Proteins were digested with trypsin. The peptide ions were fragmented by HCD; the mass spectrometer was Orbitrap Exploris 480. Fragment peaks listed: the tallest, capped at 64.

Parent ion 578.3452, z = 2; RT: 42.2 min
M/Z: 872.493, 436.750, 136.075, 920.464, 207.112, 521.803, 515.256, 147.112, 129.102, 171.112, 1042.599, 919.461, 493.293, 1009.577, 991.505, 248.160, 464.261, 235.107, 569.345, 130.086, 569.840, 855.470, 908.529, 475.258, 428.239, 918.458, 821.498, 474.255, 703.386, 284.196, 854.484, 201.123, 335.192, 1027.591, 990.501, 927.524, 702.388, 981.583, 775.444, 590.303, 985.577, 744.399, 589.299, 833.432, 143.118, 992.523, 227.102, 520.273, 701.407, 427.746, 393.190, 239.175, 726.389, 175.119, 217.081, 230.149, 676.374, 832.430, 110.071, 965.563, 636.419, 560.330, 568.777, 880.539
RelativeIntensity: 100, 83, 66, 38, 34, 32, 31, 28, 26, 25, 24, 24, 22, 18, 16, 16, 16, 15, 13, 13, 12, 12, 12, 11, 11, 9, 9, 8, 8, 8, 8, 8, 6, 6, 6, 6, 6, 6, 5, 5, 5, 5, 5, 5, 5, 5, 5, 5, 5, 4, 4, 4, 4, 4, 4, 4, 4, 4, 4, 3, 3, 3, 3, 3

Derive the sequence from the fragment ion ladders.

A neutral mass of 1154.676 Da follows from the precursor at m/z 578.3452 with charge 2+.

y series, reading in from the C-terminus, initial value water plus a proton (19.018):
y1 147.112: +128.094 = K
y2 248.160: +101.048 = T
y3 335.192: +87.032 = S
y5 520.273: +185.081 = a gap consistent with A + N, or G + Q
y6 676.374: +156.101 = R
y7 775.444: +99.070 = V
y8 872.493: +97.049 = P
y9 985.577: +113.084 = L/I
y10 1042.599: +57.022 = G
The whole peptide (MH+) lies 113.08 above the last y ion, matching L/I

b-ion ladder, read starting at the N-terminus, from a single proton (1.007):
b2 171.112: +170.105 = a gap consistent with A + V, or G + L/I
b3 284.196: +113.084 = L/I
b? 636.419: +352.223 = a gap that this step does not resolve
b? 821.498: +185.079 = a gap consistent with A + N, or G + Q
b? 908.529: +87.031 = S
b? 1009.577: +101.048 = T
Subtract the last b ion from the whole peptide (MH+, less water): 128.10 = K

These singly charged ions give only part of the sequence: LGLPVR(185.079 Da)STK. Any L could be I.

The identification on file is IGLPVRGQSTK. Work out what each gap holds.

GQ weighs 185.080, for the gap of 185.079.
Total: 1154.677 Da calculated, 1154.676 Da from the precursor.

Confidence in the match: almost certain, 99%
Ions assigned:
  129.102 y1-H2O
  130.086 y1-NH3
  143.118 a2
  147.112 y1
  171.112 b2
  230.149 y2-H2O
  248.160 y2
  284.196 b3
  335.192 y3
  427.746 y8-H2O++
  428.239 y8-NH3++
  436.750 y8++
  493.293 y9++
  520.273 y5
  521.803 y10++
  569.345 parent-H2O++
  636.419 b6
  676.374 y6
  775.444 y7
  821.498 b8
  854.484 y8-H2O
  855.470 y8-NH3
  872.493 y8
  880.539 a9
  908.529 b9
  981.583 a10
  985.577 y9
  1009.577 b10
  1042.599 y10